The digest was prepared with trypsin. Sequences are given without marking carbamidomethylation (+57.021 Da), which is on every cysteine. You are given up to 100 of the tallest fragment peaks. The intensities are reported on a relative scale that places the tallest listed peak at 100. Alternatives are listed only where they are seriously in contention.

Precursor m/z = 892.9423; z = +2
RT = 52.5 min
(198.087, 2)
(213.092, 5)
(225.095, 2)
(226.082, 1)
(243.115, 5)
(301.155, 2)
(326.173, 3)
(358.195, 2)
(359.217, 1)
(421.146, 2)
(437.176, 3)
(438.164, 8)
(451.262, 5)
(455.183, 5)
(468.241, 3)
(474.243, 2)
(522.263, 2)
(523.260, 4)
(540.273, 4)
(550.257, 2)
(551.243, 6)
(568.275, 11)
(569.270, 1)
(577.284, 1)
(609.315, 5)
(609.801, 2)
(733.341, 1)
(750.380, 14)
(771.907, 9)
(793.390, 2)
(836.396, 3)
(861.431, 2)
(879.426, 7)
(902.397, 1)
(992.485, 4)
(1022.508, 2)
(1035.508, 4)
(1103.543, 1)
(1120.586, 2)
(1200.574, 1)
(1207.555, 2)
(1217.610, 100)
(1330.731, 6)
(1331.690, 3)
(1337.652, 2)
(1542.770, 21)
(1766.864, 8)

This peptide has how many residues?
Length: 15 residues.

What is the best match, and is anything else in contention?
QNPDIPQLEPSDYLR
Estimated confidence: high

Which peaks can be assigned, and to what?
1217.610 (y10), 1542.770 (y13), 750.380 (y6), 568.275 (b5), 771.907 (y13++), 438.164 (b4-NH3), 879.426 (y7), 551.243 (b5-NH3), 1330.731 (y11), 243.115 (b2), 451.262 (y3), 455.183 (b4), 213.092 (int. PD), 609.315 (y10++), 992.485 (y8), 540.273 (a5), 1035.508 (b9), 326.173 (int. PDI), 468.241 (int. PQLE), 437.176 (b4-H2O), 793.390 (b7), 550.257 (b5-H2O), 225.095 (b2-H2O), 1120.586 (y9), 861.431 (y7-H2O), 226.082 (b2-NH3), 569.270 (b5 iso1), 733.341 (y6-NH3), 1200.574 (y10-NH3), 1103.543 (y9-NH3)

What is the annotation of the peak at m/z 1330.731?
That's y11 at m/z 1330.731, in other words the last 11 residues (IPQLEPSDYLR), charge 1+.

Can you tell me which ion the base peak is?
Ion y10 is the peak at m/z 1217.610: the last 10 residues (PQLEPSDYLR), charge 1+.

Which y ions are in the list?
y3, y6, y7, y8, y9, y10, y11 and y13.